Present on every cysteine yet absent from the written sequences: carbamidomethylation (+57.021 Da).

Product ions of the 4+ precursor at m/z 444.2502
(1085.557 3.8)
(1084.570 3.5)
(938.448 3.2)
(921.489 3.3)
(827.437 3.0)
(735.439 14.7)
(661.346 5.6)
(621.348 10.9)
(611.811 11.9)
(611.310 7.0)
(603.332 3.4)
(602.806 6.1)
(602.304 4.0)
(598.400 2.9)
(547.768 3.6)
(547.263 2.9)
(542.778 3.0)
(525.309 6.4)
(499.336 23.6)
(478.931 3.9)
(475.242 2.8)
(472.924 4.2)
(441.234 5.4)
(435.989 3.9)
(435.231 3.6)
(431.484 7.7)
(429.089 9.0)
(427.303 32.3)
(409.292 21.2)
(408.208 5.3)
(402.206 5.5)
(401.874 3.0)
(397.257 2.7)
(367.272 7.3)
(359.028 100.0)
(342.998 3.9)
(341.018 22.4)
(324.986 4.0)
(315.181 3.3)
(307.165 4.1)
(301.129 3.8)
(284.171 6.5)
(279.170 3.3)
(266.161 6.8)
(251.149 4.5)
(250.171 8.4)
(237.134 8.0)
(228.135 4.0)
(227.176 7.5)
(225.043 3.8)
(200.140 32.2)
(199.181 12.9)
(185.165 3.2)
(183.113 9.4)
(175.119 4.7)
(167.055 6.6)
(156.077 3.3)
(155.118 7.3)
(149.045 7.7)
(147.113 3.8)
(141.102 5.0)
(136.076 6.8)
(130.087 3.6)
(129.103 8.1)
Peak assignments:
  147.11 y1 +K
  284.17 y2 +H
  397.26 y3 +L
  621.35 y5 +SH
  921.49 y8 +NSV
  542.78 y9++ +Y
  611.31 y10++ +H
  228.14 b2 +NI
  129.10 y1-H2O
  130.09 y1-NH3
  266.16 y2-H2O
  603.33 y5-H2O
  602.30 y10-H2O++
  200.14 a2
  136.08 imm(Y)
Assignment: NILLVHYNSVSHLHK, very strong
Mods: none | Molecular formula: C81H128N24O21 | Monoisotopic mass: 1772.9686 Da | Backbone bonds with an ion: 8 of 14 | Neutral mass: 1772.972 Da

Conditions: This one is from Homo sapiens. Sample conditions: strain: COLO320. The protease used was trypsin. Fragmentation = HCD.